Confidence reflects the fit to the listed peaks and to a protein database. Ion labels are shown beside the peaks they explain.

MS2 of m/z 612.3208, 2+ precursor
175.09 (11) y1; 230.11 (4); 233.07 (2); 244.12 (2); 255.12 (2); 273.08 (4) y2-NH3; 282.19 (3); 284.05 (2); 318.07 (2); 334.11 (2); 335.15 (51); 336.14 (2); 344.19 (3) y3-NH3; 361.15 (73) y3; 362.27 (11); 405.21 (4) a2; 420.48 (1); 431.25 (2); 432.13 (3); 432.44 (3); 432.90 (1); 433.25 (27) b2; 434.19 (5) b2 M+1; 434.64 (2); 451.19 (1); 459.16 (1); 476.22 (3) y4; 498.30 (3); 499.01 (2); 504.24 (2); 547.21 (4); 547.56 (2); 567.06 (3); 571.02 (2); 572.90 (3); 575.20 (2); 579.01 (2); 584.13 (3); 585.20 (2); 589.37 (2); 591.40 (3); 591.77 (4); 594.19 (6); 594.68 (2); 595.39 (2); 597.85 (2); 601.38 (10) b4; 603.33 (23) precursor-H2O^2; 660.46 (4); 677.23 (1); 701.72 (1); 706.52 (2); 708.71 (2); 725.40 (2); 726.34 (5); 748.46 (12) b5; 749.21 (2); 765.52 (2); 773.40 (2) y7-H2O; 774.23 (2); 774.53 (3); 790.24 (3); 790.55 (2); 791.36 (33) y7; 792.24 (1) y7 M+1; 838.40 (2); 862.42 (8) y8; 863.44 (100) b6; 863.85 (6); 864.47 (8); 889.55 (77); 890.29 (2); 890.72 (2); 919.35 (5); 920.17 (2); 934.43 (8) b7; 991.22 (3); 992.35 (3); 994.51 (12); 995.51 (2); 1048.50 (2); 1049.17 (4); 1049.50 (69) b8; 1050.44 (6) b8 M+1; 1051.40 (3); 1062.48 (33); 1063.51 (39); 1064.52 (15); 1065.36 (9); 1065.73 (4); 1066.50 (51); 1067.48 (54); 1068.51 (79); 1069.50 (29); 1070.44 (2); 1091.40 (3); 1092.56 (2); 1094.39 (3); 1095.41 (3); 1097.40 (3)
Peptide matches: {"[+304.2071]-GAPAFDADR": "99%"}
Chemical formula: C47[13C]7H83N13[15N]2O17
Share of listed intensity explained: 39%
Bond coverage: 7 of 8
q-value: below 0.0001
Source protein: Phosphatase (KY5_4167, A0A291QCK8)
Protein's organism: Streptomyces formicae
Neutral mass: 1222.627 Da
Order taken from the database: P3-A4

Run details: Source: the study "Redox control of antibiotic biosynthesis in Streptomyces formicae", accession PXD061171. The specimen is from Streptomyces formicae. The sample: material: whole-cell biomass; medium: SFM agar; time: 5 days growth. The digest was prepared with trypsin. Precursors were fragmented using CID; instrument: Orbitrap Eclipse. MS2 resolution: low (0.5 m/z tolerance).